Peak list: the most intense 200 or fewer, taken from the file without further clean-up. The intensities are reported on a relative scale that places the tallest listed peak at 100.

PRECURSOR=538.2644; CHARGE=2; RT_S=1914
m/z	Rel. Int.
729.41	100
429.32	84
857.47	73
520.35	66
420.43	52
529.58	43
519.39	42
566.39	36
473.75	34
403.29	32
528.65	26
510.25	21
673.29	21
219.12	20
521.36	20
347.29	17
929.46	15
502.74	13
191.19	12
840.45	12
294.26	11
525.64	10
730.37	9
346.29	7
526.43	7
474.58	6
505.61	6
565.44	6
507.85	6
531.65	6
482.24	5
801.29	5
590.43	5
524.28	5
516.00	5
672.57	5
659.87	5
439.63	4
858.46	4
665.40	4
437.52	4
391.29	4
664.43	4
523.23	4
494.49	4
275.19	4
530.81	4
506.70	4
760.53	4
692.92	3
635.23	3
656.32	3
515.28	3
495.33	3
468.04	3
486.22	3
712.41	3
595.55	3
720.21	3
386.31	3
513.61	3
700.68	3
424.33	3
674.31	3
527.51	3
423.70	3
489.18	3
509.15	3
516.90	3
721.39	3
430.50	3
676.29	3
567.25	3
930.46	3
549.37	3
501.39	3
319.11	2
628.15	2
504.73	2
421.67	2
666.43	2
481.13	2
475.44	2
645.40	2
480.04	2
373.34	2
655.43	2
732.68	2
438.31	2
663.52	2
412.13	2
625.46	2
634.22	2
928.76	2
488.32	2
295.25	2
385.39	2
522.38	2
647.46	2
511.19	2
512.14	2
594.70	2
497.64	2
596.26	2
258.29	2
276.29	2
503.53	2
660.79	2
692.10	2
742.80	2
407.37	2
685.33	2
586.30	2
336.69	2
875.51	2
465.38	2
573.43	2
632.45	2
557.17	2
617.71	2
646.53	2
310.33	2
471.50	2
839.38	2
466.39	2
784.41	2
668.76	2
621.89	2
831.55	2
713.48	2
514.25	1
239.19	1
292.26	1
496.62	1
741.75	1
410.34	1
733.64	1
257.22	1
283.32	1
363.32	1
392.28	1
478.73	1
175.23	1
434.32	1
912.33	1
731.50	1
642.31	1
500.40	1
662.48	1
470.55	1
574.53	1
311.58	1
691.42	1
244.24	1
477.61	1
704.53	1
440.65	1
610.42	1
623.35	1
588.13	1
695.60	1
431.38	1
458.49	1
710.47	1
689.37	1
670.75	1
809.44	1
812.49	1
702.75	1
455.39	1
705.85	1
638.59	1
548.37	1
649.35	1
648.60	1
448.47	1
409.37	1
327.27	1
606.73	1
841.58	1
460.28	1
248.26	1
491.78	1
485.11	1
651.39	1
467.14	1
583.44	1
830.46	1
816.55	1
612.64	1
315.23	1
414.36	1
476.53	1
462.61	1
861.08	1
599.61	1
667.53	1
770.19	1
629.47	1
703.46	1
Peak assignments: 729.41 -> y6+; 429.32 -> y7++; 857.47 -> y7+; 529.58 -> precursor-H2O++; 566.39 -> y5+; 403.29 -> y4+; 510.25 -> b4+; 673.29 -> b5+; 219.12 -> b2+; 347.29 -> b3+; 929.46 -> b8+; 502.74 -> y8++; 191.19 -> a2+; 840.45 -> y7-NH3+; 346.29 -> y3+; 858.46 -> y7+ 13C; 275.19 -> y2+; 656.32 -> b5-NH3+; 674.31 -> b5+ 13C; 567.25 -> y5+ 13C; 930.46 -> b8+ 13C; 655.43 -> b5-H2O+; 511.19 -> b4+ 13C; 841.58 -> y7-NH3+ 13C
Peptide: AFQYYGAQK [0.99]
Formula: C51H70N12O14
Theoretical neutral mass: 1074.5134 Da
Bonds covered: 8 of 8
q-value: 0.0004
Source protein: Uncharacterized protein (A0A8W8JXW4)
Location: 62-70

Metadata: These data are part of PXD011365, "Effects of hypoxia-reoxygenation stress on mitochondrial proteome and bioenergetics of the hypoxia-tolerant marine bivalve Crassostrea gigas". The sample is from Magallana gigas. Experimental condition: material: gill mitochondria. The enzyme used for digestion was trypsin. These are CID spectra. Fragment tolerance: 0.5 m/z.